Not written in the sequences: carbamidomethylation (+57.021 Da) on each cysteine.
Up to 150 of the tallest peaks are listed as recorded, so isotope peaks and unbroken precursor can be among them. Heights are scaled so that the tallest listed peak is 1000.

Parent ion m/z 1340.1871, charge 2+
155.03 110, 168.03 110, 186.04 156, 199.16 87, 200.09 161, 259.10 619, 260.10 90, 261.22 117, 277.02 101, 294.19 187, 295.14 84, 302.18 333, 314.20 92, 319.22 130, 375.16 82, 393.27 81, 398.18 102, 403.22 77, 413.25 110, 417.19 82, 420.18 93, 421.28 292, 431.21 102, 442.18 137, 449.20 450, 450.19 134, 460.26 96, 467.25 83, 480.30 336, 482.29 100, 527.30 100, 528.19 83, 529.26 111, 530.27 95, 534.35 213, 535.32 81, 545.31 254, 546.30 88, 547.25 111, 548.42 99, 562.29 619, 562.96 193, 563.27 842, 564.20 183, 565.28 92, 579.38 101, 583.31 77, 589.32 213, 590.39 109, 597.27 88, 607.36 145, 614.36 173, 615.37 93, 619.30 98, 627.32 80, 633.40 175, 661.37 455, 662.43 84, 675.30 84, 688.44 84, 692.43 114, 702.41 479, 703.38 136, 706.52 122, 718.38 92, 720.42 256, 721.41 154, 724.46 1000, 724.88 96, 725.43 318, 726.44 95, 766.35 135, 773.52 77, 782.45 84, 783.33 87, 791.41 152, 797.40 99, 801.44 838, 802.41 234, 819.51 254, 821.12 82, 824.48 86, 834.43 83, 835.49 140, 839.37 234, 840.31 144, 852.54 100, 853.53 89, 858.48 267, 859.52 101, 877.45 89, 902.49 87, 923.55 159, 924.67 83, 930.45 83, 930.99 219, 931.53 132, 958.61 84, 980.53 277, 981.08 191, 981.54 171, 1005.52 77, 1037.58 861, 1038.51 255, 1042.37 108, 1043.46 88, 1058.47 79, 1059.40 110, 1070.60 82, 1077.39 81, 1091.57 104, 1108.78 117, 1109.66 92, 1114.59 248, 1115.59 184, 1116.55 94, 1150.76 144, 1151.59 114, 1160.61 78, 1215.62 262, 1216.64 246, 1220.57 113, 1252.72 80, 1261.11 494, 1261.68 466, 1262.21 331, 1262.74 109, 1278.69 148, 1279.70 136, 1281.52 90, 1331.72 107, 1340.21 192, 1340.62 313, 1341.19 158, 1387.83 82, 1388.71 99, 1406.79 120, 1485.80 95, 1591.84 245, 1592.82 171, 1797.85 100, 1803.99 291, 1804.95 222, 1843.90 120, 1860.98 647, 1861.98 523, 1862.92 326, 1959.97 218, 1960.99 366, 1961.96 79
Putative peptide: GTPGFFIVGPDGQQQIGGAQPFSVFK
Match confidence: 99%
Monoisotopic mass: 2678.3493 Da
Error: +3.9 ppm
Intensity explained: 41%
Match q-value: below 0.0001
Peak assignments: y2 294.19 | y3 393.27 | b5-H2O 442.18 | b5 460.26 | y4 480.30 | a6 579.38 | b6-H2O 589.32 | b6-H2O+i 590.39 | b6 607.36 | y5 627.32 | a7 692.43 | b7-H2O 702.41 | b7-H2O+i 703.38 | b7 720.42 | b7+i 721.41 | y6 724.46 | a8 791.41 | b8-H2O 801.44 | b8-H2O+i 802.41 | b8 819.51 | y7-NH3 835.49 | y7 852.54 | b9-H2O 858.48 | b9-H2O+i 859.52 | y17^2 902.49 | y8 923.55 | y8+i 924.67 | y18^2 930.99 | y9 980.53 | y10 1037.58 | y10+i 1038.51 | b11-H2O 1070.60 | y11 1150.76 | y11+i 1151.59 | y24^2 1261.11 | y12 1278.69 | y12+i 1279.70 | y13 1406.79 | y15 1591.84 | y15+i 1592.82 | y17 1803.99 | y17+i 1804.95 | y18-NH3 1843.90 | y18 1860.98 | y18+i 1861.98 | y19 1959.97

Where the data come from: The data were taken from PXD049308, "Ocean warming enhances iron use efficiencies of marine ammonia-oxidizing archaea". Derived from Nitrosopumilus maritimus SCM1. Experimental condition: strain: SCM1; material: whole cells; medium: trace metal clean medium with 1 mM ammonia. Enzyme used for proteolysis: trypsin. Instrument = Orbitrap Fusion. Fragment masses are of low resolution, good to about 0.5 m/z.